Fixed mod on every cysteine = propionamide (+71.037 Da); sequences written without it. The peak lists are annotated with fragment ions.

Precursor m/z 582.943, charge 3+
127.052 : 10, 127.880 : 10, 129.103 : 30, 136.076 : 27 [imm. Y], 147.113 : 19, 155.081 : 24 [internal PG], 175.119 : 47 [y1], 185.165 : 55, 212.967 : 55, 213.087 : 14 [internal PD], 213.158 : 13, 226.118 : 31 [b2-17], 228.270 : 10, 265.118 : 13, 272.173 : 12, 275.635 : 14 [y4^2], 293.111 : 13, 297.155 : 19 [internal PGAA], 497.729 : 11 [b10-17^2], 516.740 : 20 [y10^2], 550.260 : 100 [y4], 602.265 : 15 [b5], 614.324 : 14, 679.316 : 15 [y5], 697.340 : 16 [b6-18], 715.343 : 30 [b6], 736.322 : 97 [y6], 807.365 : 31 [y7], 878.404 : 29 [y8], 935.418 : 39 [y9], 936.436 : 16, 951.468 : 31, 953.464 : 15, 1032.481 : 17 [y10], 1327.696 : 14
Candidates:
#1 NKM[Oxidation]PDLPGAAGEPYDR | very strong
Mods: oxidation on M3 | Molecular formula: C74H115N21O26S | Monoisotopic mass: 1745.8043 Da | Cleavages seen: 9 of 15 | Measured neutral mass: 1745.807 Da

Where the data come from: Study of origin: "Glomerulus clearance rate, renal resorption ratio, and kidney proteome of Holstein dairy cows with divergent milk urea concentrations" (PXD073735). Species: Bos taurus. Conditions of this sample: strain: German Holstein; material: kidney cortex and medulla; medium: total mixed ration, 15% crude protein. The protease here was trypsin. Instrument | Q Exactive HF.